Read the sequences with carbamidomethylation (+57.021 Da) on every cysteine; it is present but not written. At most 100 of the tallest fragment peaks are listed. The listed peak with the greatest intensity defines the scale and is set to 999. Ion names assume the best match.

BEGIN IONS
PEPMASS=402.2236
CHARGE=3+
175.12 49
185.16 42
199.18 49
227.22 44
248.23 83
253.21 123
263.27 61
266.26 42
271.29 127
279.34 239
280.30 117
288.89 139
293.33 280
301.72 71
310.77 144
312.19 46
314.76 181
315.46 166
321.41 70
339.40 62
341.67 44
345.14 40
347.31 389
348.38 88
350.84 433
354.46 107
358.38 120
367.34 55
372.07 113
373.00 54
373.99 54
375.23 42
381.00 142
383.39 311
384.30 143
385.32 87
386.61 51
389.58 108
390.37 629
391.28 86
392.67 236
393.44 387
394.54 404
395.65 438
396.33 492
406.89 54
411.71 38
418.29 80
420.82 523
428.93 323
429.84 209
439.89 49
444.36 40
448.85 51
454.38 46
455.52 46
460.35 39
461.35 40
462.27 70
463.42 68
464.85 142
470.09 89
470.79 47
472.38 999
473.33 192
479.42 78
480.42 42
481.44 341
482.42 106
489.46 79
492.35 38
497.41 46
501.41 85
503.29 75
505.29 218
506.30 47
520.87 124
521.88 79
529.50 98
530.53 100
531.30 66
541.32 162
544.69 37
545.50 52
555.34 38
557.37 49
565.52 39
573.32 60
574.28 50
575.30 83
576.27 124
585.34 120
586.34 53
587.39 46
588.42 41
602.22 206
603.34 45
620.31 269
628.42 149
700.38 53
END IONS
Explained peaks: 472.38 b4, 396.33 prec-H2O+++, 350.84 b6++, 394.54 b7++, 347.31 y3, 481.44 y9++, 293.33 b5++, 620.31 y6, 505.29 y5, 473.33 b4 isotope, 310.77 y6++, 253.21 y5++, 585.34 b5, 248.23 y2, 418.29 y4, 586.34 b5 isotope, 700.38 b6, 506.30 y5 isotope
Candidate peptides:
  SRLDLDSAVTK [very high, 99%]
Mods: none
Elemental formula: C50H89N15O19
Theoretical neutral mass: 1203.6459 Da
Error: +2.5 ppm
Bonds covered: 7 of 10
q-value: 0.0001
Order taken from the database: S1-R2, L3-D4, T10-K11

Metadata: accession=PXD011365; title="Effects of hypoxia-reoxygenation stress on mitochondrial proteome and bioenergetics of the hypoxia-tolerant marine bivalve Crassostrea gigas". The sample material stems from Magallana gigas. Conditions of this sample: material: gill mitochondria; extract: phosphoprotein-enriched mitochondrial proteins. Digestion enzyme: trypsin. Fragment tolerance: 0.5 m/z.